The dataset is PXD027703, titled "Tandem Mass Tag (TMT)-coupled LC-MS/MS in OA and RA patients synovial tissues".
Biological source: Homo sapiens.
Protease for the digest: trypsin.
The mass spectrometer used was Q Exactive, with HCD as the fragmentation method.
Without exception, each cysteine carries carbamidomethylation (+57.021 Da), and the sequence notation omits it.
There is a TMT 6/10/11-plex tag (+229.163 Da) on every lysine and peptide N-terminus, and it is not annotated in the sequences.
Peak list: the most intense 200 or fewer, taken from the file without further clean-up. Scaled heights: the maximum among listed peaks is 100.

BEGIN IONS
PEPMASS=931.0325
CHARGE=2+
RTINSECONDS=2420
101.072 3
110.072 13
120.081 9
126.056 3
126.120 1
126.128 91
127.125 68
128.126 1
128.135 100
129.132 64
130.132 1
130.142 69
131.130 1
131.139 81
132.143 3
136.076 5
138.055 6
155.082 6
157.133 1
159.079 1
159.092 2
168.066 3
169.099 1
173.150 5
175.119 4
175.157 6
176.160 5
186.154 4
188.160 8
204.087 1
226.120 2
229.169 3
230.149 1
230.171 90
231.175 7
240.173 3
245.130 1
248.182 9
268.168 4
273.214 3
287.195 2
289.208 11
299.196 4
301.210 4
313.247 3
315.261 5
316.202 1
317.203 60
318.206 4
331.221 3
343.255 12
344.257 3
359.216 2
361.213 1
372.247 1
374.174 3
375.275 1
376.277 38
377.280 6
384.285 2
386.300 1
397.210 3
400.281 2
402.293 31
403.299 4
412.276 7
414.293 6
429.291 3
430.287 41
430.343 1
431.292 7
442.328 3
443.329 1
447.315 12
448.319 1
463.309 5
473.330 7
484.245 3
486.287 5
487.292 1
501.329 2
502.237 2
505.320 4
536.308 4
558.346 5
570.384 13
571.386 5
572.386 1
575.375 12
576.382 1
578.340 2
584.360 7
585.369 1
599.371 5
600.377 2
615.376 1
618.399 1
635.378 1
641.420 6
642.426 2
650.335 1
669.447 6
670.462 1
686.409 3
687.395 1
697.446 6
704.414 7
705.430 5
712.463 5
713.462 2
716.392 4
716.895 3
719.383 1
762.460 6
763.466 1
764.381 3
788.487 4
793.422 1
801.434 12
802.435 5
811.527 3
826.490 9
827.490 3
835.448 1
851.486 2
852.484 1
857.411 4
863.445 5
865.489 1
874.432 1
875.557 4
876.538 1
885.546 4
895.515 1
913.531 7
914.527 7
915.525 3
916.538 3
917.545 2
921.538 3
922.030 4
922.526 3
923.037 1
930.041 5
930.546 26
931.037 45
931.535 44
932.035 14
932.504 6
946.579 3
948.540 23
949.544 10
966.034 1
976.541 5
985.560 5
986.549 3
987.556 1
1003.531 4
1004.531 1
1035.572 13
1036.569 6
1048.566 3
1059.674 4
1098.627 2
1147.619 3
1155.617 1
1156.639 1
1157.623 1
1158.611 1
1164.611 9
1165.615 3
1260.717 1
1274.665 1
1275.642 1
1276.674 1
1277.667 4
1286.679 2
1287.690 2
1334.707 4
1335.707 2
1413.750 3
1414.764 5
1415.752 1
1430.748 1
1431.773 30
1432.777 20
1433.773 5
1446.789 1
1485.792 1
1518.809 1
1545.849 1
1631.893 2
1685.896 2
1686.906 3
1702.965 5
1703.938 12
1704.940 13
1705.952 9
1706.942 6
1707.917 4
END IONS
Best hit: SIPGIESPFEQAK
Match confidence: 99%
Molecular formula: C79[13C]8H139N17[15N]2O25 | Calculated mass: 1860.0399 Da | Matched intensity: 71% | Backbone bonds with an ion: 12 of 12 | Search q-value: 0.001 | Taxon: Homo sapiens | Measured neutral mass: 1860.050 Da
Peak assignments:
101.072 → imm Q
120.081 → imm F
126.120 → tag reporter
126.128 → tag reporter
127.125 → tag reporter
128.126 → tag reporter
128.135 → tag reporter
129.132 → tag reporter
130.132 → tag reporter
130.142 → tag reporter
131.139 → tag reporter
132.143 → tag reporter isotope
155.082 → internal PG
230.171 → whole tag
231.175 → whole tag isotope
245.130 → internal PF
268.168 → internal IPG
289.208 → a1
317.203 → b1
318.206 → b1 isotope
374.174 → internal PFE
376.277 → y1
377.280 → y1 isotope
397.210 → internal PGIE
402.293 → a2
403.299 → a2 isotope
412.276 → b2-H2O
430.287 → b2
431.292 → b2 isotope
447.315 → y2
448.319 → y2 isotope
484.245 → internal PGIES
558.346 → y3-NH3
575.375 → y3
576.382 → y3 isotope
584.360 → b4
686.409 → y4-H2O
687.395 → y4-NH3
697.446 → b5
704.414 → y4
716.392 → y11++
716.895 → y11++ isotope
826.490 → b6
827.490 → b6 isotope
851.486 → y5
852.484 → y5 isotope
895.515 → b7-H2O
913.531 → b7
914.527 → b7 isotope
915.525 → b7 2nd isotope
922.030 → precursor-H2O++
922.526 → precursor-H2O++ isotope
931.037 → precursor++
931.535 → precursor++ isotope
932.035 → precursor++ 2nd isotope
948.540 → y6
949.544 → y6 isotope
1035.572 → y7
1036.569 → y7 isotope
1164.611 → y8
1165.615 → y8 isotope
1286.679 → b10
1287.690 → b10 isotope
1334.707 → y10
1335.707 → y10 isotope
1413.750 → y11-H2O
1431.773 → y11
1432.777 → y11 isotope
1433.773 → y11 2nd isotope
1485.792 → b12